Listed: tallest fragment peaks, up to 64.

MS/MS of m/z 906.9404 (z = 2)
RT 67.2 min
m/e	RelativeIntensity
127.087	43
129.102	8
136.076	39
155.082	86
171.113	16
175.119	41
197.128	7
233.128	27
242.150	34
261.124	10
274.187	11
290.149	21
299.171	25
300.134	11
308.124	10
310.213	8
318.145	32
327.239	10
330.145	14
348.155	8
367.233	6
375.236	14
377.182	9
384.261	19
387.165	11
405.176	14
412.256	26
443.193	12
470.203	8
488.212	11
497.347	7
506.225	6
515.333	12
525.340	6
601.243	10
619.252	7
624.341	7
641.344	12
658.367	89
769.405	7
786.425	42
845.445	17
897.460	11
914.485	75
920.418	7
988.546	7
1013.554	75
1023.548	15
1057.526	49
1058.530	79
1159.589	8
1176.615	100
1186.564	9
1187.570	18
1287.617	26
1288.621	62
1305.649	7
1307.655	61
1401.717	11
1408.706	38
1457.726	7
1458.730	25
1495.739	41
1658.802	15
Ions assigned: y1+ at 175.119, y2+ at 274.187, y3+ at 375.236, y5+ at 658.367, y6+ at 786.425, y7+ at 914.485, y8+ at 1013.554, y9+ at 1176.615, y10+ at 1307.655, y11+ at 1408.706, y12+ at 1495.739, y13+ at 1658.802, b2+ at 155.082, b3+ at 318.145, b4+ at 405.176, b5+ at 506.225, y5-NH3+ at 641.344, y6-NH3+ at 769.405, y7-NH3+ at 897.460, y9-NH3+ at 1159.589, b3-H2O+ at 300.134, b4-H2O+ at 387.165, b5-H2O+ at 488.212, b6-H2O+ at 619.252, a2+ at 127.087, a3+ at 290.149, a4+ at 377.182, int PY-CO at 233.128, int PY at 261.124, int PYS-H2O at 330.145, int PYS at 348.155, immonium Y at 136.076
Suggested sequence: GPYSTMYVQQPWTVR
Posterior probability: 99%
PTMs: none
Elemental formula: C83H121N21O23S
Calculated mass: 1811.8665 Da
Precursor error: -0.1 ppm
Explained intensity: 63%
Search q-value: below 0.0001
Protein: methylmalonyl-CoA mutase (mutB, Q1DA39)
Protein's organism: Myxococcus xanthus
Neutral mass: 1811.866 Da
Further peaks fit a co-eluting peptide: IGALGITEPDAGSDVAGLR (2+), giving b2+ at 171.113, b3+ at 242.150, b5+ at 412.256, y5+ at 515.333, b6+ at 525.340, y9+ at 845.445, y11+ at 1057.526, y12+ at 1186.564, y13+ at 1287.617, y15+ at 1457.726

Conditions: Material from Myxococcus xanthus DK 1622 was analysed. Conditions of this sample: strain: DK1622 derivative. The peptides result from digestion with trypsin. The spectra were recorded on Q Exactive.